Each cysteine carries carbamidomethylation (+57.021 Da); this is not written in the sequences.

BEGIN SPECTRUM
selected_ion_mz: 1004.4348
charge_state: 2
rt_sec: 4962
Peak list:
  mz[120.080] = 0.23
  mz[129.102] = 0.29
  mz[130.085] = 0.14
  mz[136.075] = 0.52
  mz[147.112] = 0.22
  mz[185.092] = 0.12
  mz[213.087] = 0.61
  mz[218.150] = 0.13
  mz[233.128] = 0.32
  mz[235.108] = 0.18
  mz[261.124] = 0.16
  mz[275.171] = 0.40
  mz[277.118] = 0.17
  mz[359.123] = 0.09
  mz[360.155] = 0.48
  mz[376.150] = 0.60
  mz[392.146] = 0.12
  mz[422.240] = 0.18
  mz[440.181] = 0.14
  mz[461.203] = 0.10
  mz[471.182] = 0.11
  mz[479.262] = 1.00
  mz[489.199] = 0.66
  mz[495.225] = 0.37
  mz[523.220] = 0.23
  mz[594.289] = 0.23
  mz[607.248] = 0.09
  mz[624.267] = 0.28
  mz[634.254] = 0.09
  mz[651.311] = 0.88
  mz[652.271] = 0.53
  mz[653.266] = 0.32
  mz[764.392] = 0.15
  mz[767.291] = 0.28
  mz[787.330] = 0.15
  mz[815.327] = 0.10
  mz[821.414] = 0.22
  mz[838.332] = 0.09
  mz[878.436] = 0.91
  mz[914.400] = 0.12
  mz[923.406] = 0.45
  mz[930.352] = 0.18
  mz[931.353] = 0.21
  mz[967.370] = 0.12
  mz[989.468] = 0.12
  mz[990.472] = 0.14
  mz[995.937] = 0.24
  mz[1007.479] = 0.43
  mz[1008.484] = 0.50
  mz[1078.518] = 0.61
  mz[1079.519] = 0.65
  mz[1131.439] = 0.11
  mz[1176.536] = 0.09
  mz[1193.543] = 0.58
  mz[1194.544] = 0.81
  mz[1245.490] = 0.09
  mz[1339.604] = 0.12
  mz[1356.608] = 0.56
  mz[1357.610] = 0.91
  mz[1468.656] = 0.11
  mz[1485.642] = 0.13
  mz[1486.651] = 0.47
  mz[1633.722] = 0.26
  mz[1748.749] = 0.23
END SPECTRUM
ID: YPDFEYDAEGGIGN(+0.98)GFGAK
Match confidence: 99%
Mods: deamidation on N14 | Molecular formula: C91H122N20O32 | Theoretical neutral mass: 2006.8534 Da | Precursor mass error: +0.8 ppm | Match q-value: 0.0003 | Source protein: Uncharacterized protein (KIW84_013052, A0A9D5GXH4) | Position in protein: 75-93 | Species: Pisum sativum | Neutral mass: 2006.855 Da | Residues whose order the peaks leave open: Y1-P2
Annotation: 120.08 -> imm. F, 129.10 -> y1-H2O, 130.09 -> y1-NH3, 136.08 -> imm. Y, 147.11 -> y1, 185.09 -> internal-PD-CO, 213.09 -> internal-PD, 218.15 -> y2, 233.13 -> a2, 261.12 -> b2, 275.17 -> y3, 277.12 -> internal-FE, 360.16 -> internal-PDF, 376.15 -> b3, 392.15 -> internal-DFE, 422.24 -> y4, 440.18 -> internal-FEY, 479.26 -> y5, 489.20 -> internal-PDFE, 495.23 -> a4, 523.22 -> b4, 594.29 -> y6, 634.25 -> b5-H2O, 651.31 -> y7, 764.39 -> y8, 767.29 -> internal-PDFEYD, 787.33 -> a6, 815.33 -> b6, 821.41 -> y9, 878.44 -> y10, 930.35 -> b7, 931.35 -> b7+i, 989.47 -> y11-H2O, 990.47 -> y11-H2O+i, 1007.48 -> y11, 1008.48 -> y11+i, 1078.52 -> y12, 1079.52 -> y12+i, 1193.54 -> y13, 1194.54 -> y13+i, 1356.61 -> y14, 1357.61 -> y14+i, 1485.64 -> y15

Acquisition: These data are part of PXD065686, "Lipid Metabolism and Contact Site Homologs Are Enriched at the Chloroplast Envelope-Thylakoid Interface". The material is from Lathyrus oleraceus. Protein cleavage by trypsin. Instrument = Orbitrap Eclipse.